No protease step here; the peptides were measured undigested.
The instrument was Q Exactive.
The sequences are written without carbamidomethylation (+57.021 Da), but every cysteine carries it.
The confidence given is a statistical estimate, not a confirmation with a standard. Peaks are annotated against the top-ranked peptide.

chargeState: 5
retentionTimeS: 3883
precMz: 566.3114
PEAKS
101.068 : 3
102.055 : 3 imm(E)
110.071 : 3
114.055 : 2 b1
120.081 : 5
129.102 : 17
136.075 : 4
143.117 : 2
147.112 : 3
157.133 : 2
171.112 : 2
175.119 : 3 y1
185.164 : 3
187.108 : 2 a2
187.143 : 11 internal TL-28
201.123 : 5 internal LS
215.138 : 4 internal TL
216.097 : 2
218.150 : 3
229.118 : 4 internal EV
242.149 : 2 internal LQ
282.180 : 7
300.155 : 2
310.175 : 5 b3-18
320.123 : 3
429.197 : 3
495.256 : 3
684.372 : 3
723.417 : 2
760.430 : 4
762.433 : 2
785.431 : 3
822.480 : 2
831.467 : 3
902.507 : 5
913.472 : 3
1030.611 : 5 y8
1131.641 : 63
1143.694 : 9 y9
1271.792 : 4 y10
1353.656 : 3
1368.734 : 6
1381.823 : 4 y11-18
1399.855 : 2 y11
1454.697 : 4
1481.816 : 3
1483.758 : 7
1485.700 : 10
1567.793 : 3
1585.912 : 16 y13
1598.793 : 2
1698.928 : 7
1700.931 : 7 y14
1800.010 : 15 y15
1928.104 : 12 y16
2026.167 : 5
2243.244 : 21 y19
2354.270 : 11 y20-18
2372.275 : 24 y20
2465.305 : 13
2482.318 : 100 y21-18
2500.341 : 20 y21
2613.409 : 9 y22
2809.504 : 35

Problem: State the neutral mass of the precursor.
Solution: 2826.521 Da. Working: subtract the proton mass 1.00728 from the m/z, then multiply by 5.

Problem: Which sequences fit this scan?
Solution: [Acetyl]-ATLQESEVKVDGEQKLSKNELKRR, 99%

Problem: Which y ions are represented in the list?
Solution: y1, y8, y9, y10, y11, y13, y14, y15, y16, y19, y20, y21 and y22.

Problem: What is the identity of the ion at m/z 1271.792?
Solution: m/z: 1271.792 | Ion: y10 | Description: the last 10 residues (KLSKNELKRR), charge 1+